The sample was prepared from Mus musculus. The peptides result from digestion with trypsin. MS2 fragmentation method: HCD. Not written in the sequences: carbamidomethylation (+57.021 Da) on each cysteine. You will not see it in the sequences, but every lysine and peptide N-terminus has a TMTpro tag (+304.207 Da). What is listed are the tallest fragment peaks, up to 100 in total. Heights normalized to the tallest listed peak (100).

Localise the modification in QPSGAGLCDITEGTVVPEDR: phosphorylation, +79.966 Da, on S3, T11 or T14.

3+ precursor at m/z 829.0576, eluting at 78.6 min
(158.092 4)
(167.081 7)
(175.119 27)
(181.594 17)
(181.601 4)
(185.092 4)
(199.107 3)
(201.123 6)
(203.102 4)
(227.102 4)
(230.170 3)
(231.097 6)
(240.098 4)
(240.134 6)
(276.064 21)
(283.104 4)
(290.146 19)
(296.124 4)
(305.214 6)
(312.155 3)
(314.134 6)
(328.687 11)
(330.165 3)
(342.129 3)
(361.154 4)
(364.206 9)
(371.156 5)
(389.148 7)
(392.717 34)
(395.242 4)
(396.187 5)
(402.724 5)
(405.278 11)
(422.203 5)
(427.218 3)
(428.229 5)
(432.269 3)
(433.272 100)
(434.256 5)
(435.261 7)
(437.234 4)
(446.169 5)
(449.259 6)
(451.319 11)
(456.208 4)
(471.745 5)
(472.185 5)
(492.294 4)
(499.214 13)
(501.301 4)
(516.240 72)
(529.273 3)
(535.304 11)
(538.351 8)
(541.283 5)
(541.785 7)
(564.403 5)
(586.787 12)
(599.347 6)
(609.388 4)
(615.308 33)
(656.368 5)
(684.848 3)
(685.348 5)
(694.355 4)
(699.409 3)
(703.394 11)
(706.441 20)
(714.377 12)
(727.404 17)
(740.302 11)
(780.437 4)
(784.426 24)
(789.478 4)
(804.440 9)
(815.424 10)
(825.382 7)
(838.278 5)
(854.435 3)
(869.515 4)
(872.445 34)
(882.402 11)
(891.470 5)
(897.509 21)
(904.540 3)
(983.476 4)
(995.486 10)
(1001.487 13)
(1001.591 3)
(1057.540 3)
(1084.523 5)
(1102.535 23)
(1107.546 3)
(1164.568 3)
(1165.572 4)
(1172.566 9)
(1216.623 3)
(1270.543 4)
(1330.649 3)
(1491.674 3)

Checked against b6 at 882.402, b7 at 995.486 and y10 at 1102.535: S3 fits, no fit for T11. For y8 at 872.445, y9 at 1001.487 and y10 at 1102.535, S3 gives a match and placement on T14 gives none. S3 is the site: QPS(ph)GAGLCDITEGTVVPEDR.

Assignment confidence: very strong
Fragment assignments: 175.119 [y1 +R]; 290.146 [y2 +D]; 516.240 [y4 +PE]; 615.308 [y5 +V]; 714.377 [y6 +V]; 815.424 [y7 +T]; 872.445 [y8 +G]; 1001.487 [y9 +E]; 1102.535 [y10 +T]; 1330.649 [y12 +DI]; 433.272 [b1 +Q]; 825.382 [b5]; 882.402 [b6 +G]; 995.486 [b7 +L]; 1270.543 [b9 +CD]; 158.092 [y1-NH3]; 499.214 [y4-NH3]; 854.435 [y8-H2O]; 983.476 [y9-H2O]; 1084.523 [y10-H2O]; 599.347 [b3-H3PO4]; 656.368 [b4-H3PO4]; 727.404 [b5-H3PO4]; 784.426 [b6-H3PO4]; 897.509 [b7-H3PO4]; 1057.540 [b8-H3PO4]; 1172.566 [b9-H3PO4]; 405.278 [a1]; 199.107 [int. PE-CO]; 201.123 [int. TV]; 203.102 [int. TE-CO]; 227.102 [int. PE]; 231.097 [int. TE]; 276.064 [int. CD]; 312.155 [int. DIT-H2O]; 330.165 [int. DIT]; 342.129 [int. PED]; 389.148 [int. LCD]; 446.169 [int. GLCD]; 305.214 [cleaved tag]